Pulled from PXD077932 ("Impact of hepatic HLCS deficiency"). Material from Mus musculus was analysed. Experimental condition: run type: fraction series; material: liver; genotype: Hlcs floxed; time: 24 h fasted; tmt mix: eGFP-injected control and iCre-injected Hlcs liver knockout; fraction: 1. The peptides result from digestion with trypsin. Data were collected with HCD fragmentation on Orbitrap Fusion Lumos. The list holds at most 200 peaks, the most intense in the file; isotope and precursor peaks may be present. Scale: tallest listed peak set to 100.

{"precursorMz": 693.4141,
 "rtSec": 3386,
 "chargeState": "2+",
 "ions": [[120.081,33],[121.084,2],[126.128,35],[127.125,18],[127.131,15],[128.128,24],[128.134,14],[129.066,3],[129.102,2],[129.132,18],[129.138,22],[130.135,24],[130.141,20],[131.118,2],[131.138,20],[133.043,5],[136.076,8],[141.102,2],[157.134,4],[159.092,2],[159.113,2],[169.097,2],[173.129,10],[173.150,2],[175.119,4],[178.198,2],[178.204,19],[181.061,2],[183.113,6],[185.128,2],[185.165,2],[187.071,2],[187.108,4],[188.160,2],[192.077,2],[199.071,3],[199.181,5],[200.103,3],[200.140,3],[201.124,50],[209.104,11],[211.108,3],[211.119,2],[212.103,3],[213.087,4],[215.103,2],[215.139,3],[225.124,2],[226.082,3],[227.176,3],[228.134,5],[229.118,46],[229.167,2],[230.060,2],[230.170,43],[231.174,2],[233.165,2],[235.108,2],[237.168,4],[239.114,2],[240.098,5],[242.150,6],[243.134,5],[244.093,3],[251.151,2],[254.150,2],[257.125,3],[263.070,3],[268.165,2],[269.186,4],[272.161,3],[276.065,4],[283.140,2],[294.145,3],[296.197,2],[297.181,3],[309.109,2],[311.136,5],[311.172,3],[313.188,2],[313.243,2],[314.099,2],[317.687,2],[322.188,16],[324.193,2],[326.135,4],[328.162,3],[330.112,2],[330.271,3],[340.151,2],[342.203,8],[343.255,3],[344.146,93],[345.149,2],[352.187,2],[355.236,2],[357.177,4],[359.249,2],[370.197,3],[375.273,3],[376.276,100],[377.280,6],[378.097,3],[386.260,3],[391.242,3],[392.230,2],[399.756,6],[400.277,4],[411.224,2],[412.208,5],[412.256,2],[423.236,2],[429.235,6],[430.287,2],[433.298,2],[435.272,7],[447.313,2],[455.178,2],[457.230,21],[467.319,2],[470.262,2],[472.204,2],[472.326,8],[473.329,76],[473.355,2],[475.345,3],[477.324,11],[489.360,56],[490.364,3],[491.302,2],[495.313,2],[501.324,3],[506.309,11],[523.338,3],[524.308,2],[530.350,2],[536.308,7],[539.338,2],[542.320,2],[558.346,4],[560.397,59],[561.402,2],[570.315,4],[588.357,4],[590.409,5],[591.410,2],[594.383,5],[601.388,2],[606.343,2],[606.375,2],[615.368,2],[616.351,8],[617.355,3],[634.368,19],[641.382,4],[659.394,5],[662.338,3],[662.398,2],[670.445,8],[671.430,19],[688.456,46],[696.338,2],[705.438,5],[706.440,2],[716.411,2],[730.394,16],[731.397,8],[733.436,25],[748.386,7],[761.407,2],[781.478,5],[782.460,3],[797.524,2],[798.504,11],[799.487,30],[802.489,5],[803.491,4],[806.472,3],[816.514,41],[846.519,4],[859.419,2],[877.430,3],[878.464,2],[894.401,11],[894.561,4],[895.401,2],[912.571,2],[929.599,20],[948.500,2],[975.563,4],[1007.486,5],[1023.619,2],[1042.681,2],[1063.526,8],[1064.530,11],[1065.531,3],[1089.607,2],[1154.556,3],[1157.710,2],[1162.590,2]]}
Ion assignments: 376.276 is y1, 489.360 is y2, 560.397 is y3, 688.456 is y4, 816.514 is y5, 929.599 is y6, 1042.681 is y7, 1157.710 is y8, 229.118 is b2, 344.146 is b3, 457.230 is b4, 570.315 is b5, 359.249 is y1-NH3, 670.445 is y4-H2O, 671.430 is y4-NH3, 799.487 is y5-NH3, 912.571 is y6-NH3, 211.108 is b2-H2O, 326.135 is b3-H2O, 201.124 is a2, 429.235 is a4, 542.320 is a5, 157.134 is int AL-CO, 185.128 is int AL, 199.181 is int LL-CO, 200.103 is int QA, 227.176 is int LL, 242.150 is int LQ, 257.125 is int QQ, 313.188 is int QAL, 328.162 is int QQA, 342.203 is int LDL, 355.236 is int LLQ, 470.262 is int DLLQ, 230.170 is intact tag, 126.128 is reporter, 127.125 is reporter, 127.131 is reporter, 128.128 is reporter, 128.134 is reporter, 129.132 is reporter, 129.138 is reporter, 130.135 is reporter, 130.141 is reporter, 131.138 is reporter, 231.174 is intact tag isotope, 345.149 is b3 isotope, 377.280 is y1 isotope, 490.364 is y2 isotope, 561.402 is y3 isotope
Candidate: DLDLLQQALK[TMT6plex] (confidence 0.99)
Modifications: a TMT 6/10/11-plex tag on K10 | Elemental formula: C59[13C]4H109N14[15N]O19 | Calculated mass: 1384.8129 Da | Intensity explained: 57% | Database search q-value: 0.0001 | Organism: Mus musculus | Measured neutral mass: 1384.814 Da